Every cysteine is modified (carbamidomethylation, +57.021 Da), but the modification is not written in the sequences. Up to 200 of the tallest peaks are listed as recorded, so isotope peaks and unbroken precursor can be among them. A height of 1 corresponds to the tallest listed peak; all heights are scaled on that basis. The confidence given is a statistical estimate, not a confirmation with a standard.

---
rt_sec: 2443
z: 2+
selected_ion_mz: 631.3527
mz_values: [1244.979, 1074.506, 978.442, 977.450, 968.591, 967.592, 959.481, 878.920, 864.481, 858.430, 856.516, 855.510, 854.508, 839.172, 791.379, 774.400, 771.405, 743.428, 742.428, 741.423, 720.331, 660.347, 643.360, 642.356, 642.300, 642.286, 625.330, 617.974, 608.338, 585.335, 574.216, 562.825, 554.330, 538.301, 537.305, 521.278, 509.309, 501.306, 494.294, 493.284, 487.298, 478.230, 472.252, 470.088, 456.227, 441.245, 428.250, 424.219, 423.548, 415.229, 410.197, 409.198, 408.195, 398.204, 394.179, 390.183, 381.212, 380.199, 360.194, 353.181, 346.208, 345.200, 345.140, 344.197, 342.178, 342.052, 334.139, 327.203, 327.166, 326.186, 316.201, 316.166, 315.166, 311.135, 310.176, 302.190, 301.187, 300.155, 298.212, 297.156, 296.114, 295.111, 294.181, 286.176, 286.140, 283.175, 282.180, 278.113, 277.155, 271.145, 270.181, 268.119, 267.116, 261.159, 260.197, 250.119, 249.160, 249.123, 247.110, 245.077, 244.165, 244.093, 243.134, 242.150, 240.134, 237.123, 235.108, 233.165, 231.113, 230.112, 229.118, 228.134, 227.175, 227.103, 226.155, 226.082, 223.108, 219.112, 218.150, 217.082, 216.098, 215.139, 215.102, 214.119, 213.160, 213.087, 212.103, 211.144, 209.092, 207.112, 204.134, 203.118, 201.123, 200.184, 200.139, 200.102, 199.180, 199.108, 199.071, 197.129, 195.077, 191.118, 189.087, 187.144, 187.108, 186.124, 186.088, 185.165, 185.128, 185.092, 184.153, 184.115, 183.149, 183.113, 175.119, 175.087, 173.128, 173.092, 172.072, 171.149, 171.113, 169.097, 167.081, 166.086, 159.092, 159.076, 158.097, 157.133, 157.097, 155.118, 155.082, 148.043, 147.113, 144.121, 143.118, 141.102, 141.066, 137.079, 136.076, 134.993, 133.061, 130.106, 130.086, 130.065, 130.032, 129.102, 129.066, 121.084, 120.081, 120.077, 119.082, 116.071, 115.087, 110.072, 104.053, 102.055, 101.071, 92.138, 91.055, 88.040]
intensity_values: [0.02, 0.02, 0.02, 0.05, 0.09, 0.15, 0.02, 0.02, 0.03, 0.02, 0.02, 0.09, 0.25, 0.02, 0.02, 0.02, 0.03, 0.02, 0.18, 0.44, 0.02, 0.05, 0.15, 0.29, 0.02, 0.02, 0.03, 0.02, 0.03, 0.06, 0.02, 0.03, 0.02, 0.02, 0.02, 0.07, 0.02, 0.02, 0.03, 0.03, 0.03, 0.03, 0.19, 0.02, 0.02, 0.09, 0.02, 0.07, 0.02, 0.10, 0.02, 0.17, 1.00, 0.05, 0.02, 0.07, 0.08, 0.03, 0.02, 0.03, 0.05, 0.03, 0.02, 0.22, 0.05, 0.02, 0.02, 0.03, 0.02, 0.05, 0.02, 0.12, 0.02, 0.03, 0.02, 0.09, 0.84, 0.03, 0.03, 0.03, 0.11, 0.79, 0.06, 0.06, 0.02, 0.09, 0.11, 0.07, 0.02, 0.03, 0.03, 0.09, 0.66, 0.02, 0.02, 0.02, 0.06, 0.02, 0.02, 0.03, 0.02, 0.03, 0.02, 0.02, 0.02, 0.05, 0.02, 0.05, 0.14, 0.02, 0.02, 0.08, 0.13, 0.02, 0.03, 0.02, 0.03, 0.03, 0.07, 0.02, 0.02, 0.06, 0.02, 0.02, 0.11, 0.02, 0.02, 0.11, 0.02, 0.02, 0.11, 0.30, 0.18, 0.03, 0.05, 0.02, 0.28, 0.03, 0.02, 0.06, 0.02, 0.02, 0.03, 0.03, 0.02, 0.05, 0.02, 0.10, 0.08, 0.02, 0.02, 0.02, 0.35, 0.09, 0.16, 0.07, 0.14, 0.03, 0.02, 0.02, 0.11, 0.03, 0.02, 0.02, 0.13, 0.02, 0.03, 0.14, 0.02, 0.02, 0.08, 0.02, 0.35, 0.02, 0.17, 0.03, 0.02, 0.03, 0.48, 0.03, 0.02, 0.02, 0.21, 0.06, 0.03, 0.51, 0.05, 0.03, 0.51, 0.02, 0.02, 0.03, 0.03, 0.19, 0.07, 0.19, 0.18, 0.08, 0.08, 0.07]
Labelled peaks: y1 +K (147.113), y2 +G (204.134), y3 +P (301.187), y4 +N (415.229), y5 +G (472.252), y6 +L (585.335), y7 +G (642.356), y8 +V (741.423), y9 +I (854.508), y10 +L (967.592), b2 +M[Oxidation]F (295.111), b3 +L (408.195), b4 +I (521.278), y1-H2O (129.102), y1-NH3 (130.086), y2-H2O (186.124), y2-NH3 (187.108), y3-H2O (283.175), y4-NH3 (398.204), y7-NH3 (625.330), b2-CH4SO (231.113), b3-CH4SO (344.197), b3-H2O (390.183), a2 (267.116), a3 (380.199), a4 (493.284), internal GL-CO (143.118), internal PG (155.082), internal VG (157.097), internal GL (171.113), internal GN (172.072), internal IV-CO (185.165), internal LI-CO (199.180), internal NP (212.103), internal IV (213.160), internal LI (227.175), internal GLG (228.134), internal FL-CO (233.165), internal FL (261.159), internal IVG (270.181), internal VGLG (327.203), internal GLGN (342.178), Imm-M (104.053), Imm-F (120.081), Imm-F M+1 (121.084), internal GL-CO M+1 (144.121), internal LI-CO M+1 (200.184), a2 M+1 (268.119), b2 M+1 (296.114), y3 M+1 (302.190), b3-CH4SO M+1 (345.200), b3 M+1 (409.198), b3 M+2 (410.197), y7 M+1 (643.360), y8 M+1 (742.428), y8 M+2 (743.428), y9 M+1 (855.510), y9 M+2 (856.516), y10 M+1 (968.591)
Top hit: M[Oxidation]FLIVGLGNPGK
ID confidence: secure
Modifications: oxidation on M1 | Chemical formula: C58H96N14O15S | Precursor error: +0.6 ppm | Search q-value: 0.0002 | Source protein: Peptidyl-tRNA hydrolase (pth, C7G8C8) | Position in protein: 21-32 | Organism: Roseburia intestinalis | Measured neutral mass: 1260.691 Da

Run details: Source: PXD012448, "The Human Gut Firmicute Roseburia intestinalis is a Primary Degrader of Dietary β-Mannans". The biological source of the sample is Roseburia intestinalis L1-82. The sample: strain: L1-82; genome: PRJNA30005; medium: YCFA with 0.5% acetylated galactoglucomannan; time: mid-exponential phase. Proteolysis: trypsin. Recorded with HCD fragmentation (instrument: Q Exactive).